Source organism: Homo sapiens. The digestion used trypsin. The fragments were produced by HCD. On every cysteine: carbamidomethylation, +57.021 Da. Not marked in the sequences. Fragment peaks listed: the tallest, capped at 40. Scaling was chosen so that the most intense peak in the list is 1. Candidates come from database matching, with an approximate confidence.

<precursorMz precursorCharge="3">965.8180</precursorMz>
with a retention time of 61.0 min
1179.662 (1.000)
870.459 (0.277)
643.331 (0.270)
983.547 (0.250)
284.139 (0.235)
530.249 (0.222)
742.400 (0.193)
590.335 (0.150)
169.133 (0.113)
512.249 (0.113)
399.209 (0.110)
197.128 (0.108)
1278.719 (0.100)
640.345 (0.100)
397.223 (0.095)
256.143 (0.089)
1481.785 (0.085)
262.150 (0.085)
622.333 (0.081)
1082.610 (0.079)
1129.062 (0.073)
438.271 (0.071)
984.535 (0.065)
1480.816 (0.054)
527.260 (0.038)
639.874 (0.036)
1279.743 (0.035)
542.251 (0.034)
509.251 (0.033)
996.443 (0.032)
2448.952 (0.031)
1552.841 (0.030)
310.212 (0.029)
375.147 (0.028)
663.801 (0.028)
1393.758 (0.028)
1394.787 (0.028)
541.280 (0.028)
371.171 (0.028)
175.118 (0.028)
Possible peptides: {"VGSPWIDQMTQTASDVPVLQVIMHSR": 0.99}
Chemical formula: C126H203N35O39S2
Calculated monoisotopic mass: 2894.4419 Da
Precursor error: -3.4 ppm
Bond coverage: 14 of 25
Observed mass: 2894.432 Da
Residues the ladder does not order: V1-W5, D7-S14
Fragment assignments: 169.133 -> int. VP-CO, 175.118 -> y1, 197.128 -> int. VP, 256.143 -> int. PW-CO, 262.150 -> y2, 284.139 -> int. PW, 310.212 -> int. PVL, 371.171 -> int. SPW, 375.147 -> int. TASD, 397.223 -> int. PWI, 399.209 -> y3, 438.271 -> int. PVLQ, 509.251 -> b5-H2O, 512.249 -> int. PWID, 527.260 -> b5, 530.249 -> y4, 590.335 -> y10 2+, 622.333 -> b6-H2O, 639.874 -> y11 2+, 640.345 -> b6, 643.331 -> y5, 742.400 -> y6, 870.459 -> y7, 983.547 -> y8, 1082.610 -> y9, 1179.662 -> y10, 1393.758 -> y12